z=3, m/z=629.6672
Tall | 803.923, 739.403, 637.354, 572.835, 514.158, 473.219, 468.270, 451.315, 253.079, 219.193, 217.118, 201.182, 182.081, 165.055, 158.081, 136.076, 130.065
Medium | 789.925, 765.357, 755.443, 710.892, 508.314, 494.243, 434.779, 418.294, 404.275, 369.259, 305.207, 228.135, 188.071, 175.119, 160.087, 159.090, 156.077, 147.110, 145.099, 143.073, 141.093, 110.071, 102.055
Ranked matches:
#1 (itraq8)-K(itraq8)MFEEFGEVY: 0.99
Modified residues: an iTRAQ 8-plex tag on the N-terminus and an iTRAQ 8-plex tag on K1
Chemical formula: C74[13C]14H131N17[15N]2O24S
Calculated monoisotopic mass: 1885.9745 Da
Mass error: +2.8 ppm
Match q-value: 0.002
From protein: Putative CUGBP Elav-like family member 2 isoform X2 (C7M84_014862, A0A423SSC8)
Protein positions: 60-69
Species: Penaeus vannamei
Cleavage: one end was not made by the enzyme
Stretches of unproven order: none
Peak labels:
m/z 102.055: immonium E
m/z 136.076: immonium Y
m/z 182.081: y1
m/z 369.259: b1^2+
m/z 434.779: b2^2+
m/z 508.314: b3^2+
m/z 572.835: b4^2+
m/z 637.354: b5^2+
m/z 710.892: b6^2+
m/z 739.403: b7^2+
m/z 803.923: b8^2+

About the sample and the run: The sample was sourced from Penaeus vannamei. Proteins were subjected to digestion with trypsin. Mass spectrometer used: Q Exactive HF.